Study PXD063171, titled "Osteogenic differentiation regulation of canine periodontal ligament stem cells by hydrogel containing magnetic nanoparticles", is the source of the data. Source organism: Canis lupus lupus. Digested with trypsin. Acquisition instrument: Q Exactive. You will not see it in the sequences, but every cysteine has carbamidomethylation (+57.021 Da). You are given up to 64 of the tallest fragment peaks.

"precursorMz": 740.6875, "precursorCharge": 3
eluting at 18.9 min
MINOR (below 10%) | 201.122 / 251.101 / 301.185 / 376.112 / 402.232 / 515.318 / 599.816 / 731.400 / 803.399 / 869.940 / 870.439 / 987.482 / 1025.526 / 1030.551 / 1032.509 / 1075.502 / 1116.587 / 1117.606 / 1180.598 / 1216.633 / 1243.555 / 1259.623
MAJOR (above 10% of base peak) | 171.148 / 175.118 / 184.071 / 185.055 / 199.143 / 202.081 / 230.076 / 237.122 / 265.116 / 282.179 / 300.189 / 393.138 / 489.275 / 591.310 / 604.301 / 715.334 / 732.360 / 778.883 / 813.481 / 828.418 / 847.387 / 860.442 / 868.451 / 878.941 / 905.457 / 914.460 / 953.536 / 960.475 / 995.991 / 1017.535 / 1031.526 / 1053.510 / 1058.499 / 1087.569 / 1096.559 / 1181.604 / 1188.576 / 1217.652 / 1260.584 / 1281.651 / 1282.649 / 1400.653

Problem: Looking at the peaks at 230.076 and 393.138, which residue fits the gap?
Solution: The residue matching the gap of 163.062 is tyrosine (Y), residue mass 163.063.

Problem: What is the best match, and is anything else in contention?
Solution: NDYATVRPDLDIDQDTVNR (confidence 99%)

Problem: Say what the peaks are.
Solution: {"914.460": "y16++", "995.991": "y17++", "878.941": "y15++", "230.076": "b2", "732.360": "y6", "847.387": "y7", "393.138": "b3", "489.275": "y4", "202.081": "a2", "604.301": "y5", "960.475": "y8", "1260.584": "b11", "828.418": "y14++", "1188.576": "y10", "1400.653": "y12", "715.334": "y6-NH3", "1053.510": "y18++", "778.883": "y13++", "175.118": "y1", "905.457": "y16-H2O++", "987.482": "y17-NH3++", "1243.555": "b11-NH3", "376.112": "b3-NH3", "201.122": "int(TV)", "870.439": "y15-H2O++ isotope", "1075.502": "y9", "869.940": "y15-H2O++"}

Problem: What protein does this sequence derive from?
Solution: Collagen alpha-2(VI) chain (COL6A2, A0A8C0T5Q7), residues 222 to 240.